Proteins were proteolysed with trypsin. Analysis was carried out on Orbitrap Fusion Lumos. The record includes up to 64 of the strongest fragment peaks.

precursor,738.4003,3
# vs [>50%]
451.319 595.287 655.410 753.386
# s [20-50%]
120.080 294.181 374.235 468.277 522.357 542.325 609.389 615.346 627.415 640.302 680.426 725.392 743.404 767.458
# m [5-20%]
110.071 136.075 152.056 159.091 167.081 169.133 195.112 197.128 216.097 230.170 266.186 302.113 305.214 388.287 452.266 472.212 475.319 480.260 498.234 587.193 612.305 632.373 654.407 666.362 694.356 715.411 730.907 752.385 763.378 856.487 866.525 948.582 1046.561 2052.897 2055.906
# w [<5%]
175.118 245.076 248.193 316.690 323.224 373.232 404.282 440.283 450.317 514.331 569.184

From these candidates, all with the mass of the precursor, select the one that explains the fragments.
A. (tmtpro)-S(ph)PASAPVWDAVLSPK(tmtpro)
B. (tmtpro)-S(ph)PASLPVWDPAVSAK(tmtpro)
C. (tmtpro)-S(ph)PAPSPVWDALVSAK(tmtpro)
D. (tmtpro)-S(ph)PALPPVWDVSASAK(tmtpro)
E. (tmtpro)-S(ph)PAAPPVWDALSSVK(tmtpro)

D

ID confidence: 0.99
Identified fragments:
* 159.09 = Imm-W
* 169.13 = int. PV-CO
* 195.11 = int. PP
* 197.13 = int. PV
* 294.18 = int. PPV
* 302.11 = int. WD
* 305.21 = whole tag
* 451.32 = y1
* 472.21 = b1
* 480.26 = int. PPVW
* 498.23 = int. PVWD
* 522.36 = y2
* 542.33 = b3-H3PO4
* 595.29 = int. PPVWD
* 609.39 = y3
* 612.31 = a3
* 640.30 = b3
* 655.41 = b4-H3PO4
* 680.43 = y4
* 694.36 = int. PPVWDV
* 725.39 = a4
* 730.91 = y11²⁺
* 753.39 = b4
* 767.46 = y5
* 866.53 = y6
* 948.58 = b7-H3PO4
* 1046.56 = b7